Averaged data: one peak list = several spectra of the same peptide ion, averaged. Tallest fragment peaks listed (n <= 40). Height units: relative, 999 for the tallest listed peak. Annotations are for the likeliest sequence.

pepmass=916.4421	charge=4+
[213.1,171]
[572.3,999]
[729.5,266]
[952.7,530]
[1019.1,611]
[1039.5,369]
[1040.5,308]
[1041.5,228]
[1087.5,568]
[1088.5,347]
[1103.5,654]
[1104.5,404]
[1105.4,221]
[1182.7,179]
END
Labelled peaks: 572.3 y6, 729.5 y14++, 952.7 y18++, 1182.7 y22++, 1103.5 y11 or b19++
Top hit: VWAETFYAMAEN(deam)N(deam)VMFEGILLKPSM(ox)VTPGAEAK
Confidence: 60%
Not ruled out: another sequence or form - 40%

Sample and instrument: Source organism: Zea mays. Precursor fragmentation: HCD. Fragment m/z values are accurate only to about 0.5.